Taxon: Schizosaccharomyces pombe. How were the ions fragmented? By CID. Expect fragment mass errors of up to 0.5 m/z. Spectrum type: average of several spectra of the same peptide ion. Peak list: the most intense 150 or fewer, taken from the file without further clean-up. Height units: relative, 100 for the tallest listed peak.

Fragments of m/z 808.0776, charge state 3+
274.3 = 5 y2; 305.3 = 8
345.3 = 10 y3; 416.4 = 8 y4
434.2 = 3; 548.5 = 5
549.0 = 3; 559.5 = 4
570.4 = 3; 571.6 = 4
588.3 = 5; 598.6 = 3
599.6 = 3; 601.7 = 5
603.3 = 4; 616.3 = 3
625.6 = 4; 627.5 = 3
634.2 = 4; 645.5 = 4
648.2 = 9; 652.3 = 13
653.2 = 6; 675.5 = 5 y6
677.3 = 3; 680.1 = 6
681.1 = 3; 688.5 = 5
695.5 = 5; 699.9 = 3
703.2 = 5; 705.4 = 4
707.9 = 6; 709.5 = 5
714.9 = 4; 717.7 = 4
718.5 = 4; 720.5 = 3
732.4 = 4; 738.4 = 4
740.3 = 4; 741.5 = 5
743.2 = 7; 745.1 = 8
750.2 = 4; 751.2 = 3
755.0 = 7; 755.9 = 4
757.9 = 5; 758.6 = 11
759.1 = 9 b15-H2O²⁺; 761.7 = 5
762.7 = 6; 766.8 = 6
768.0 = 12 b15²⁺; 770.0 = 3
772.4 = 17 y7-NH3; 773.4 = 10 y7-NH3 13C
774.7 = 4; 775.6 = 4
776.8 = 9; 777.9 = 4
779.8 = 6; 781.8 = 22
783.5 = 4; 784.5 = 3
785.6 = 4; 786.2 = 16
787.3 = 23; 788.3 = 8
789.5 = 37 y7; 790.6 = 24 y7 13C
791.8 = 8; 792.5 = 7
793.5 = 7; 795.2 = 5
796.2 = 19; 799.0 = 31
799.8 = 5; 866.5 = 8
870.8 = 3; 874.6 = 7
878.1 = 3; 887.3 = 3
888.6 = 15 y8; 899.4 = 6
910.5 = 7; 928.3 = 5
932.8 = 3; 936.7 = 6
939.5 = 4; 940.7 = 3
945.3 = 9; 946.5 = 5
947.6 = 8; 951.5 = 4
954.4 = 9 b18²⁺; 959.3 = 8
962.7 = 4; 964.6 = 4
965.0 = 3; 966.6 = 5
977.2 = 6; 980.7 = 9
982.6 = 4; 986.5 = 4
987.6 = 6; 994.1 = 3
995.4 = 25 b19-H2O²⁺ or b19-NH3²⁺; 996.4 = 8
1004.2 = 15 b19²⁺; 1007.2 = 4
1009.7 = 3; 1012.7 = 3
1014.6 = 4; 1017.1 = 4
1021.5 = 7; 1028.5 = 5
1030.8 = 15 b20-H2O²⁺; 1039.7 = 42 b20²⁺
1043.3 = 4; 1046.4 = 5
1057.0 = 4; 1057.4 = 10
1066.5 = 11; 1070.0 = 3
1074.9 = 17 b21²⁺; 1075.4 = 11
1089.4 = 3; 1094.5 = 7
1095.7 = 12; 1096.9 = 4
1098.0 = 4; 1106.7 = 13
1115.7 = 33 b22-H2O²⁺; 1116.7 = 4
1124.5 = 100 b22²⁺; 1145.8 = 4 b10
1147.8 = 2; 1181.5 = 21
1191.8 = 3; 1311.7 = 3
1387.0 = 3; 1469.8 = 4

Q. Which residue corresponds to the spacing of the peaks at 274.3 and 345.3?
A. The interval measures 71.0 and matches alanine (A), residue mass 71.0.

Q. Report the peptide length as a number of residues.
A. Length: 23 residues.

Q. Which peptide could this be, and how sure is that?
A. YLVTHDGLFVGSSSAVNC[Carbamidomethyl]VAAVR
P(correct): 99%

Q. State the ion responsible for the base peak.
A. At m/z 1124.5: b22²⁺, corresponding to the first 22 residues (YLVTHDGLFVGSSSAVNCVAAV), charge 2+.

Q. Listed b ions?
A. b10, b15, b18, b19, b20, b21 and b22.